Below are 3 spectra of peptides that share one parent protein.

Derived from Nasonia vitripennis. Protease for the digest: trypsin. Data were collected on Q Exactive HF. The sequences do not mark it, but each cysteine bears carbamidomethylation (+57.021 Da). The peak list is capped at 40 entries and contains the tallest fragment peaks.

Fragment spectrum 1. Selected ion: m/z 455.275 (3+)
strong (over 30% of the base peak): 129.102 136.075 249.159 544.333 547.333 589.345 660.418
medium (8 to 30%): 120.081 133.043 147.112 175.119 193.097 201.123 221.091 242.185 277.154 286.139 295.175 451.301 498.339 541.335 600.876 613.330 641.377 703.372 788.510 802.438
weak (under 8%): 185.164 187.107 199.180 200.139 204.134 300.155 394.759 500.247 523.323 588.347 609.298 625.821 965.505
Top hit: YIADLKLPFKR
Probability: 0.99
Peak identities: 120.08 [imm(F)], 136.08 [imm(Y)], 175.12 [y1], 242.19 [internal-LK], 249.16 [a2], 277.15 [b2], 300.16 [internal-IAD], 394.76 [y6(2+)], 451.30 [y7(2+)], 544.33 [y9(2+)], 547.33 [y4], 600.88 [y10(2+)], 660.42 [y5], 788.51 [y6]
Another precursor seems to contribute: IGDLYVDLRDGK, charge 3, m/z 455.24; its peaks: 147.11 [y1], 204.13 [y2], 286.14 [b3], 588.35 [y5], 703.37 [y6], 802.44 [y7], 965.51 [y8]

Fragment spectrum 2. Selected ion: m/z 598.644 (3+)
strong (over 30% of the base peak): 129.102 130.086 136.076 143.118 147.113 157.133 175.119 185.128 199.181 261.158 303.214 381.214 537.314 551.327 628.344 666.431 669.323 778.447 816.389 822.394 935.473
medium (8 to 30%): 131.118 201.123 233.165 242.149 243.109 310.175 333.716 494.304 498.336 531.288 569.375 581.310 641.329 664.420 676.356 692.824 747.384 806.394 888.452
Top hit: KYDYVFAENGLIAYK
Probability: 0.99
Peak identities: 129.10 [y1-18], 130.09 [y1-17], 136.08 [imm(Y)], 147.11 [y1], 310.18 [y2], 381.21 [y3], 494.30 [y4], 641.33 [a5], 669.32 [b5], 778.45 [y7], 816.39 [b6]

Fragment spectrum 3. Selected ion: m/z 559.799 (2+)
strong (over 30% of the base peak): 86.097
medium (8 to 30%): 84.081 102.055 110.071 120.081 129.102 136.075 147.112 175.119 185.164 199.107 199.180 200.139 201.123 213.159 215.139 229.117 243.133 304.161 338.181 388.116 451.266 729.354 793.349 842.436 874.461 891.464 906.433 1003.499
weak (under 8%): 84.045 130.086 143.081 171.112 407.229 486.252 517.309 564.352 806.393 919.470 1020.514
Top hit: VLINM(ox)IDER
Probability: 0.99
Peak identities: 84.05 [imm(E-18)], 86.10 [imm(L/I)], 102.06 [imm(E)], 175.12 [y1], 185.16 [a2], 213.16 [b2], 304.16 [y2], 729.35 [y6-64], 793.35 [y6], 842.44 [y7-64], 906.43 [y7]

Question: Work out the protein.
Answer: Phosphomannomutase (100121864, A0A7M7G6T3).

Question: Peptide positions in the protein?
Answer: KYDYVFAENGLIAYK (63-77), YIADLKLPFKR (106-116), VLINMIDER (241-249).

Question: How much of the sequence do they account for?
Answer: 13% of the sequence (35 out of 262 residues).